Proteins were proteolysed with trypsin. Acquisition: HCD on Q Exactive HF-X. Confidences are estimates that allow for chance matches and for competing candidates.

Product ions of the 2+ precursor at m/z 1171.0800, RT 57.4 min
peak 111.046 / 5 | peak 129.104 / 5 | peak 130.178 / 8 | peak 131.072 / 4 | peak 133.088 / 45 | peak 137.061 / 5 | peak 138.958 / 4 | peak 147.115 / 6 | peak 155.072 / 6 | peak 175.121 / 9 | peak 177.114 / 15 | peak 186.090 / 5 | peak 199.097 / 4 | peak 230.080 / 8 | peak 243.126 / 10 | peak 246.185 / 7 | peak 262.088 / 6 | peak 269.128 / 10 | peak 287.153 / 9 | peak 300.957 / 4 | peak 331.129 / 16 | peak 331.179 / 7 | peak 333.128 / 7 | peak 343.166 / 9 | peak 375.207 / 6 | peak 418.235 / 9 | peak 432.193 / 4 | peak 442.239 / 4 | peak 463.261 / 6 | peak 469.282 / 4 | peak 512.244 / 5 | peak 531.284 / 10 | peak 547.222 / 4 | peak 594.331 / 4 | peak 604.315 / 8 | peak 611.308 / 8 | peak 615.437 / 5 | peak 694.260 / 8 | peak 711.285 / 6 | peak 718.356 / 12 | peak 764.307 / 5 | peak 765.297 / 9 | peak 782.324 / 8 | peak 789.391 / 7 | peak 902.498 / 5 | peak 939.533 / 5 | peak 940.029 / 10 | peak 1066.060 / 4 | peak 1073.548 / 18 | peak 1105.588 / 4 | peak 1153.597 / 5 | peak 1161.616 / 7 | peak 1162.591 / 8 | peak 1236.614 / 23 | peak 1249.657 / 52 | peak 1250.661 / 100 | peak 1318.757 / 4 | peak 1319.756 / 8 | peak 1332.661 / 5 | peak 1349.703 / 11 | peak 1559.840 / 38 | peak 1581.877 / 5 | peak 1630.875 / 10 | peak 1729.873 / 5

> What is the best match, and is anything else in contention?
NATYNM(+15.99)APIIYGNLANWGDVK, 0.99

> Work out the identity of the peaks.
ion	m/z
y1-H2O	129.104
y1	147.115
b2	186.090
y2	246.185
b3-H2O	269.128
NM(+15.99)A internal	333.128
y4	418.235
b4-H2O	432.193
b5-NH3	547.222
y5	604.315
b6-NH3	694.260
b6	711.285
y6	718.356
b7-H2O	764.307
b7-NH3	765.297
b7	782.324
y7	789.391
y10	1073.548
y11	1236.614
y12-NH3	1332.661
y12	1349.703
y14	1559.840
y15	1630.875

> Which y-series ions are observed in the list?
y1, y2, y4, y5, y6, y7, y10, y11, y12, y14 and y15.

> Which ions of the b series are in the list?
b2, b6 and b7.

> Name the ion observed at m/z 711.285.
That's b6 at m/z 711.285, in other words the first 6 residues (NATYNM), charge 1+.

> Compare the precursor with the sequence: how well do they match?
A theoretical m/z of 1171.0677 puts the error at +10.5 ppm.